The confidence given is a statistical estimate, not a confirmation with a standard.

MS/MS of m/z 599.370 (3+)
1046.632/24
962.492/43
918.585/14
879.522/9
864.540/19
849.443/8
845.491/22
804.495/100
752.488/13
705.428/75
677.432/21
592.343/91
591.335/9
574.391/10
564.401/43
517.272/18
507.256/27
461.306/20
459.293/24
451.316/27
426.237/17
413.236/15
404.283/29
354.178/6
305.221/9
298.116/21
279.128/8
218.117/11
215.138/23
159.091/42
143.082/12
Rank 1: (+304.21)-VMGLVLEWIK(+304.21) (confident, 99%)
Explained intensity: 57%
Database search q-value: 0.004
Source protein: Phosphoserine aminotransferase (PSAT1, Q9Y617)
Species: Homo sapiens
Peptide ends: one end was not made by the enzyme
Stretches of unproven order: M2-G3
Ion assignments:
* 159.091 = Imm-W
* 404.283 = b1
* 451.316 = y1
* 564.401 = y2
* 592.343 = b3
* 677.432 = a4
* 705.428 = b4
* 804.495 = b5
* 879.522 = y4
* 1046.632 = b7

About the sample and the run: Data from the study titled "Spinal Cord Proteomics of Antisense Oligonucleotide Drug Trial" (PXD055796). Organism: Homo sapiens. The sample: run type: fraction series; material: spinal cord tissue; extract: high-pH reversed-phase peptide fraction; fraction: 49. Protease for the digest: trypsin. MS2 spectra: HCD, acquired on Orbitrap Astral.